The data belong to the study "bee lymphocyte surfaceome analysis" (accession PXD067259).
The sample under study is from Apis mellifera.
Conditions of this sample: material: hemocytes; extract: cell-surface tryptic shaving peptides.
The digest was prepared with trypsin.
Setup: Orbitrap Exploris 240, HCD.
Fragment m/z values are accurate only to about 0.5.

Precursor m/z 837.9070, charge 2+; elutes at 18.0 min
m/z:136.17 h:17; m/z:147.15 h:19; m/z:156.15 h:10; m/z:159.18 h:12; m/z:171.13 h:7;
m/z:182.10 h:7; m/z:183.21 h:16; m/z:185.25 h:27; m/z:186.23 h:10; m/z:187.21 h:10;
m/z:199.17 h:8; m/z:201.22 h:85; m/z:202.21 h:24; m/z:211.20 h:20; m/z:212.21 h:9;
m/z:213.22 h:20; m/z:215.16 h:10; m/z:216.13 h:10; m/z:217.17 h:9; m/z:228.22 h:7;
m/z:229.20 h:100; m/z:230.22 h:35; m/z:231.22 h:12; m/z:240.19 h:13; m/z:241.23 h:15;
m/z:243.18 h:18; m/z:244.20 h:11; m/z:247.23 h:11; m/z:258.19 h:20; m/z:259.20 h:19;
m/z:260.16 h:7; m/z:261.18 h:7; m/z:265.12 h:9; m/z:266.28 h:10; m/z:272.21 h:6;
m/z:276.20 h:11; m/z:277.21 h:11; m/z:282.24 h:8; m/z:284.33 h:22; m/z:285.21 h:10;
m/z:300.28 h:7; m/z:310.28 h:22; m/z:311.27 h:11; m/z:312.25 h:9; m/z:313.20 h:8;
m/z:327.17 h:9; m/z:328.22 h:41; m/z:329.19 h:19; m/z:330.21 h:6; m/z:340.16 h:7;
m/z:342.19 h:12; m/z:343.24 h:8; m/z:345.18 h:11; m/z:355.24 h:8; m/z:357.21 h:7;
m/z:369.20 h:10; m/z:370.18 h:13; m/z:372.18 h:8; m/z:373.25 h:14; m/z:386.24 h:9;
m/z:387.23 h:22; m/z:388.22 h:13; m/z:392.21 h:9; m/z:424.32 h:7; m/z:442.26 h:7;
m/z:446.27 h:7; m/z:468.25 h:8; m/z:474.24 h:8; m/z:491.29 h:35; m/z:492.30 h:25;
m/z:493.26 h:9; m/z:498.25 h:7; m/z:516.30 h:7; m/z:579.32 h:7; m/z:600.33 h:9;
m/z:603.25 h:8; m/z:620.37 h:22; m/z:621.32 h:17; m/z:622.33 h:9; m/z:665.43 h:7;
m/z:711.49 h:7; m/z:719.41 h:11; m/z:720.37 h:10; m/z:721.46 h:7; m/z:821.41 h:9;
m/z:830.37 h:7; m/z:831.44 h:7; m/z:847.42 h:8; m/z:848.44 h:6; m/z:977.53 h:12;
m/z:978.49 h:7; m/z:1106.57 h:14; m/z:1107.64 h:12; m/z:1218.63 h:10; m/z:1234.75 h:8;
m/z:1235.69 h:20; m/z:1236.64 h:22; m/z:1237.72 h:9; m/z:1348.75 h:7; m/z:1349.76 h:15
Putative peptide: EVVIEEEQVESQEK
Certainty: 0.99
Modified residues: none
Formula: C70H115N17O30
Monoisotopic mass: 1673.7996 Da
Share of listed intensity explained: 34%
Bonds covered: 8 of 13
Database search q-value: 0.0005
Labelled peaks: 147.15 -> y1 +K; 276.20 -> y2 +E; 491.29 -> y4 +SQ; 620.37 -> y5 +E; 719.41 -> y6 +V; 847.42 -> y7 +Q; 229.20 -> b2 +EV; 328.22 -> b3 +V; 258.19 -> y2-H2O; 386.24 -> y3-H2O; 387.23 -> y3-NH3; 474.24 -> y4-NH3; 603.25 -> y5-NH3; 830.37 -> y7-NH3; 665.43 -> y11-H2O²⁺; 211.20 -> b2-H2O; 310.28 -> b3-H2O; 201.22 -> a2; 300.28 -> a3